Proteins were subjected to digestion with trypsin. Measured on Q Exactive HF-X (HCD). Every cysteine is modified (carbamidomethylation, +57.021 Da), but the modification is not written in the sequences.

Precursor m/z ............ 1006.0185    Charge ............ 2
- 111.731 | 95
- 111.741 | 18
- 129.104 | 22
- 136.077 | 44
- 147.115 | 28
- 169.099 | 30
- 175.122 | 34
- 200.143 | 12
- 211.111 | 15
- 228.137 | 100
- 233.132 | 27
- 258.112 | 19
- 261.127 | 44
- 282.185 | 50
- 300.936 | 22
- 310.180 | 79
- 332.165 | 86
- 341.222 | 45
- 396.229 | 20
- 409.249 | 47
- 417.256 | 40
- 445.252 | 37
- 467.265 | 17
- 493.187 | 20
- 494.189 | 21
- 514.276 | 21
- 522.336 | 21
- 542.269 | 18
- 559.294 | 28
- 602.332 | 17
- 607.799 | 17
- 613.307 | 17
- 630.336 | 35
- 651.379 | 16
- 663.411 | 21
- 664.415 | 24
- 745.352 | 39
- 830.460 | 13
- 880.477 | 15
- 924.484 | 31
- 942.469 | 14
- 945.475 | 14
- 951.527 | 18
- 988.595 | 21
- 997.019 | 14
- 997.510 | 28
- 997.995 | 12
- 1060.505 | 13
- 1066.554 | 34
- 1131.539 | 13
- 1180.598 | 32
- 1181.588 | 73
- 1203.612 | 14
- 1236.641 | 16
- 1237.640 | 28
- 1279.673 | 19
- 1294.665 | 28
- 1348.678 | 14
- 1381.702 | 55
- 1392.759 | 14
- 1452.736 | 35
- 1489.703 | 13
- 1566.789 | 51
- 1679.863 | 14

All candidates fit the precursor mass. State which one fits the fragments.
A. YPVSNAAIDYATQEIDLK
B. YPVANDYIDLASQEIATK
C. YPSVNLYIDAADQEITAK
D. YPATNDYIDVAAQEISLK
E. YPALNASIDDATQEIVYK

E. The matched b and y ions number 3 for A, 3 for B, 3 for C, 5 for D and 24 for E.

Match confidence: firm, 99%
Interpreted peaks: y1-H2O (129.104), imm. Y (136.077), y1 (147.115), int. PA (169.099), int. LN-CO (200.143), int. LN (228.137), a2 (233.132), int. QE (258.112), b2 (261.127), int. PAL (282.185), y2 (310.180), b3 (332.165), int. PALN (396.229), y3 (409.249), a4 (417.256), b4 (445.252), int. PALNA (467.265), y4 (522.336), b5-NH3 (542.269), b5 (559.294), b6-NH3 (613.307), b6 (630.336), y5 (651.379), b8 (830.460), y7 (880.477), y17(2+) (924.484), b9 (945.475), y8 (951.527), p-H2O(2+) (997.019), p-NH3(2+) (997.510), b10 (1060.505), y9 (1066.554), b11 (1131.539), y10 (1181.588), y11 (1294.665), y12 (1381.702), y13 (1452.736), b14 (1489.703), y14 (1566.789), y15 (1679.863)